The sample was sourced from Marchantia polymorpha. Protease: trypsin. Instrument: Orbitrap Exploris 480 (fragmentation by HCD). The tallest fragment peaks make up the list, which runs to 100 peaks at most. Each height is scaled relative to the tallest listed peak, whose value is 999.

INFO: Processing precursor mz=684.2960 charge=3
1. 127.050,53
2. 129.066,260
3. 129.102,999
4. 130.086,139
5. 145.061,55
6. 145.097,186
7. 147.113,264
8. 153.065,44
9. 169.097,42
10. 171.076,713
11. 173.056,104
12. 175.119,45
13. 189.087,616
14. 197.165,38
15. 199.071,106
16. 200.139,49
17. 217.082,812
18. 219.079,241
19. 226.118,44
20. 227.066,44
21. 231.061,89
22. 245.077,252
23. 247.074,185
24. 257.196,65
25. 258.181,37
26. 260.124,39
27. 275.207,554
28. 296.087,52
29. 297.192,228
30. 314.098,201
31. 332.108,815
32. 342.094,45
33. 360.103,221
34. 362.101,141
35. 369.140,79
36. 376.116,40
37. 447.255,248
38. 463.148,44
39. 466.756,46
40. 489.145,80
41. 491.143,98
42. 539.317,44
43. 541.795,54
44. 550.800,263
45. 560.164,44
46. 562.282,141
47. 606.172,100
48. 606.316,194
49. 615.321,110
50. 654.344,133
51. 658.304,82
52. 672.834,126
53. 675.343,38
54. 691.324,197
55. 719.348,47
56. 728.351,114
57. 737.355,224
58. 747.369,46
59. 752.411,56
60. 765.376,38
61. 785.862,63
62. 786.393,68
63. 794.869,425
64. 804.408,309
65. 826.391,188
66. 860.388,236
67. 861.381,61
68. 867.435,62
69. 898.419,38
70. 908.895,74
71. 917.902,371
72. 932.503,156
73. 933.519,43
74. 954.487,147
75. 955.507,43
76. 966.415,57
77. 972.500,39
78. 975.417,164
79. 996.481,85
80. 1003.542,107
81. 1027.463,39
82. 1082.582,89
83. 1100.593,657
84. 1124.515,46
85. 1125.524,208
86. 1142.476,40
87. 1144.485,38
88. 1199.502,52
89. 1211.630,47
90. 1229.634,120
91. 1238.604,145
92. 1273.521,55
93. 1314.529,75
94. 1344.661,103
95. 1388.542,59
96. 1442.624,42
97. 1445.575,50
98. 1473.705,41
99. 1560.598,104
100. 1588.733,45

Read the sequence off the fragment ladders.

Charge 3+ and m/z 684.2960 put the neutral mass of the precursor at 2049.866 Da.

y ladder (C-terminus first), start = water + proton (19.018):
y1 147.113: +128.095 = K
y2 275.207: +128.094 = K
y4 447.255: +172.048 = possibly D + G
y5 562.282: +115.027 = tentatively D
y6 691.324: +129.042 = E
y7 804.408: +113.084 = L/I
y8 932.503: +128.095 = K
y9 1003.542: +71.039 = A
y10 1100.593: +97.051 = P
y11 1229.634: +129.041 = E
y12 1344.661: +115.027 = D
y13 1473.705: +129.044 = E
y14 1588.733: +115.028 = D
From the last y ion up to MH+: 462.14 = an unassigned stretch

The b series goes from the N-terminus, and its starting value is a proton (1.007):
b2 217.082: +216.075 = possibly D + T, or E + S
b3 332.108: +115.026 = D
b4 463.148: +131.040 = M

Putting the steps together: [216.075 Da]DMDEDEPAKLE[115.027 Da][172.048 Da]KK. This is not a full sequence. L is written for L/I.

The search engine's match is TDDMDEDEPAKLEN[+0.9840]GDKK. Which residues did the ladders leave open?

Gap 216.075 -> TD (216.075)
Gap 115.027 -> N[+0.9840] (115.027)
Gap 172.048 -> GD (172.048)
Its calculated mass is 2049.868 Da, and the precursor gives 2049.866.

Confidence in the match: almost certain
Identified fragments:
- y1-H2O, 129.102
- y1-NH3, 130.086
- internal N[+0.9840]G-CO, 145.061
- y1, 147.113
- internal PA, 169.097
- internal N[+0.9840]G, 173.056
- a2, 189.087
- b2-H2O, 199.071
- internal AK, 200.139
- b2, 217.082
- internal DM-CO, 219.079
- internal DE-H2O, 227.066
- internal DD, 231.061
- internal DE, 245.077
- internal DM, 247.074
- y2-H2O, 257.196
- y2-NH3, 258.181
- y2, 275.207
- internal PAK, 297.192
- b3-H2O, 314.098
- b3, 332.108
- internal DED-H2O, 342.094
- internal DED, 360.103
- internal DDM, 362.101
- internal MDE, 376.116
- y4, 447.255
- b4, 463.148
- y8²⁺, 466.756
- internal DEDE, 489.145
- internal DMDE, 491.143
- internal PAKLE, 539.317
- y10-H2O²⁺, 541.795
- y10²⁺, 550.800
- b5-H2O, 560.164
- y5, 562.282
- y11-H2O²⁺, 606.316
- y11²⁺, 615.321
- internal PAKLEN[+0.9840], 654.344
- y12²⁺, 672.834
- y6, 691.324
- y13-H2O²⁺, 728.351
- y13²⁺, 737.355
- y14-H2O²⁺, 785.862
- y7-H2O, 786.393
- y14²⁺, 794.869
- y7, 804.408
- y15²⁺, 860.388
- y16-H2O²⁺, 908.895
- y16²⁺, 917.902
- y8, 932.503
- y17-H2O²⁺, 966.415
- y17²⁺, 975.417
- y9, 1003.542
- y10-H2O, 1082.582
- y10, 1100.593
- y11-H2O, 1211.630
- y11, 1229.634
- y12, 1344.661
- y13, 1473.705
- y14, 1588.733